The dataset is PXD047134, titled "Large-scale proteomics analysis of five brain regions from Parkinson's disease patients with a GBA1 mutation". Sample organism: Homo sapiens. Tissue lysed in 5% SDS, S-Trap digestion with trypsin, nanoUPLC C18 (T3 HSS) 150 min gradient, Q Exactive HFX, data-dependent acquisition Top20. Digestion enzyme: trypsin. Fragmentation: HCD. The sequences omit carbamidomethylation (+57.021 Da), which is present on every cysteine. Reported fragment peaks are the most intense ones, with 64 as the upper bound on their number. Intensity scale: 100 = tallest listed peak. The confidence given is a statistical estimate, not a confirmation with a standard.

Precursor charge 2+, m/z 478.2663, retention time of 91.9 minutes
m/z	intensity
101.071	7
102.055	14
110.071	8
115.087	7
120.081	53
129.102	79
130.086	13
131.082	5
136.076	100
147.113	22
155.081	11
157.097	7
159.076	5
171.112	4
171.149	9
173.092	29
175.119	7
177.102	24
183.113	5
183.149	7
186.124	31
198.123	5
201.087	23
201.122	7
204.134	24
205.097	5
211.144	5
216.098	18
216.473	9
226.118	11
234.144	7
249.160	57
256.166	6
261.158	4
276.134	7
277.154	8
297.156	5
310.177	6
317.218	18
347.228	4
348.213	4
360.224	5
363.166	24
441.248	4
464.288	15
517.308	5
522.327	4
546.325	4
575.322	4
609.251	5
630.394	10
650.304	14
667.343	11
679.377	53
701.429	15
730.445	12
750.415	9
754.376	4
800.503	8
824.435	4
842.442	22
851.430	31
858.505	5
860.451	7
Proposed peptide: LYSQFLGK (high, 99%)
Monoisotopic mass: 954.5175 Da; Precursor mass error: +0.6 ppm; Cleavages seen: 6 of 7; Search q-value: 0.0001; Measured neutral mass: 954.518 Da
Fragment assignments: 136.08: immonium Y, 129.10: y1-H2O+, 249.16: a2+, 120.08: immonium F, 679.38: y6+, 186.12: y2-H2O+, 204.13: y2+, 363.17: internal-SQF, 147.11: y1+, 842.44: y7+, 317.22: y3+, 216.10: internal-SQ, 464.29: y4+, 130.09: y1-NH3+, 277.15: b2+, 276.13: internal-QF, 101.07: immonium Q, 261.16: internal-FL, 824.44: y7-H2O+, 575.32: y5-NH3+, 171.11: internal-LG
Probably co-isolated: GVVALQTLR, charge 2, m/z 478.80; its peaks: 157.10: b2+, 175.12: y1+, 256.17: b3+, 517.31: y4+, 630.39: y5+, 701.43: y6+, 800.50: y7+